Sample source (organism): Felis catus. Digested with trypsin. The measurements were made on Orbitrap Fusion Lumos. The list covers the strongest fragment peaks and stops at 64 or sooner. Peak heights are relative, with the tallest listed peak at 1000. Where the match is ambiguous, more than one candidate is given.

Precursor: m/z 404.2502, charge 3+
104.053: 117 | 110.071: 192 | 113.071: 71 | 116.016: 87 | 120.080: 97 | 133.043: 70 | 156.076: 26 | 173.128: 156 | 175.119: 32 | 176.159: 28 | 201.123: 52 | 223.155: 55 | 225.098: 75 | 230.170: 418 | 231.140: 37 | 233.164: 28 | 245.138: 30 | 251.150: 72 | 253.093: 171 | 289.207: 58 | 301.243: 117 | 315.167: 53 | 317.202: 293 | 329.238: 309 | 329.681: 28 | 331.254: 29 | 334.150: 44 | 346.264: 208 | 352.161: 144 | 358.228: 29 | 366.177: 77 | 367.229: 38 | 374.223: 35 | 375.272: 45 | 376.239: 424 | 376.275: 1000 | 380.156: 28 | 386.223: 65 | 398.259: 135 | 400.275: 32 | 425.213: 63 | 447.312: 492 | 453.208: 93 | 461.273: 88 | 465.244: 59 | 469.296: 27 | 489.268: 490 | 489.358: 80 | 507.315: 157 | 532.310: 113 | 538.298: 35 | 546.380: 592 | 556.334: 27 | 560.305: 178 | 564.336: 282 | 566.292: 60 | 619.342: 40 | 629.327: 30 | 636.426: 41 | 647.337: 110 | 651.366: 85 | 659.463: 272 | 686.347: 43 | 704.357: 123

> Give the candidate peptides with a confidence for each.
VTVDHLVAK(tmt) - 0.99

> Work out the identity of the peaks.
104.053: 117 ? | 110.071: 192 imm(H) | 113.071: 71 ? | 116.016: 87 ? | 120.080: 97 ? | 133.043: 70 ? | 156.076: 26 ? | 173.128: 156 a2 | 175.119: 32 ? | 176.159: 28 ? | 201.123: 52 b2 | 223.155: 55 ? | 225.098: 75 ? | 230.170: 418 intact tag | 231.140: 37 ? | 233.164: 28 ? | 245.138: 30 ? | 251.150: 72 ? | 253.093: 171 ? | 289.207: 58 ? | 301.243: 117 ? | 315.167: 53 ? | 317.202: 293 ? | 329.238: 309 ? | 329.681: 28 ? | 331.254: 29 ? | 334.150: 44 ? | 346.264: 208 ? | 352.161: 144 internal VDH | 358.228: 29 ? | 366.177: 77 internal DHL | 367.229: 38 ? | 374.223: 35 ? | 375.272: 45 ? | 376.239: 424 ? | 376.275: 1000 y1 | 380.156: 28 ? | 386.223: 65 ? | 398.259: 135 ? | 400.275: 32 ? | 425.213: 63 ? | 447.312: 492 y2 | 453.208: 93 internal TVDH | 461.273: 88 ? | 465.244: 59 internal VDHL | 469.296: 27 ? | 489.268: 490 ? | 489.358: 80 ? | 507.315: 157 ? | 532.310: 113 ? | 538.298: 35 ? | 546.380: 592 y3 | 556.334: 27 y8(2+) | 560.305: 178 ? | 564.336: 282 ? | 566.292: 60 ? | 619.342: 40 ? | 629.327: 30 ? | 636.426: 41 ? | 647.337: 110 ? | 651.366: 85 ? | 659.463: 272 y4 | 686.347: 43 ? | 704.357: 123 ?

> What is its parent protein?
Matrilysin (MMP7, P55032), residues 118 to 126.

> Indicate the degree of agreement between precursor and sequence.
From the calculated m/z, 404.2501, an error of +0.3 ppm follows.

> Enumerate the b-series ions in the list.
b2.

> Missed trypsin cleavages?
It has none.